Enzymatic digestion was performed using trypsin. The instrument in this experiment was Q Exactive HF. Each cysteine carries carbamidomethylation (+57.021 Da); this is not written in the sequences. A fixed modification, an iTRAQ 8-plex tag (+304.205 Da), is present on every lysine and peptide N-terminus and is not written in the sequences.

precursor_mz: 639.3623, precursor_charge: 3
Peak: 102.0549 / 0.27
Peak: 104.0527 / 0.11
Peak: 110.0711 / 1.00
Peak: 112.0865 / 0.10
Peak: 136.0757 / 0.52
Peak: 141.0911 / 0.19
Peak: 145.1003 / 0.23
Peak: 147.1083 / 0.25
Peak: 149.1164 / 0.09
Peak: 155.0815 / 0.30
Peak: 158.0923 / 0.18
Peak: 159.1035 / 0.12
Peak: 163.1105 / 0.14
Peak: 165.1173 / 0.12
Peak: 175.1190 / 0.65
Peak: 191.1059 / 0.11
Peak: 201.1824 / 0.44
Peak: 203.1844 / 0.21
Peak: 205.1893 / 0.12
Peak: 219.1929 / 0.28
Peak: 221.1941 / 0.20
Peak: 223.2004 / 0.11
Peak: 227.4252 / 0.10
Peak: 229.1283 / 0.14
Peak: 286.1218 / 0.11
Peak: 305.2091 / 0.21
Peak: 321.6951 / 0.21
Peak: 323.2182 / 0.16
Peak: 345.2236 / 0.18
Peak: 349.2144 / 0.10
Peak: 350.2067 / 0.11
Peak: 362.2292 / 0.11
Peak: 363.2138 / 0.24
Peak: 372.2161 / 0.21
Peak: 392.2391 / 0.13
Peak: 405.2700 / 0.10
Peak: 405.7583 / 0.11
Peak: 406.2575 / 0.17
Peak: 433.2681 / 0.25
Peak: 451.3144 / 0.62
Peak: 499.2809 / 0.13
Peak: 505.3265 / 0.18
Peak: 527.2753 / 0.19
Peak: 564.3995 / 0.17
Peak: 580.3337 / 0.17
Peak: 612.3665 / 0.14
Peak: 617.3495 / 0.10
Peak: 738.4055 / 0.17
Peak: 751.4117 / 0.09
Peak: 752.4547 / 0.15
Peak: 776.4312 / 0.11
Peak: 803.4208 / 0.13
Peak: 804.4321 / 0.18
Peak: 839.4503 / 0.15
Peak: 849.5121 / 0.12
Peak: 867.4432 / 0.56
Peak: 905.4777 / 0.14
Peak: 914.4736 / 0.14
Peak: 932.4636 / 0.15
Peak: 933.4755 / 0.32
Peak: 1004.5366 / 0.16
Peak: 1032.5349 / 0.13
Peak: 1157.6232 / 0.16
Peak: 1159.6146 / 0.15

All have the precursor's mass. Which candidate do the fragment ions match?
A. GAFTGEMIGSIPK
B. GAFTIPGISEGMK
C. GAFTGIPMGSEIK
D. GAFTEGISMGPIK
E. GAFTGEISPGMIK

GAFTGEISPGMIK, candidate E.

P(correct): 0.99
Marked peaks:
451.31	y1
564.40	y2
752.45	y4
849.51	y5
362.23	b1
433.27	b2
580.33	b3
738.41	b5
867.44	b6
405.27	a2
839.45	a6
102.05	Imm-E
104.05	Imm-M
305.21	whole tag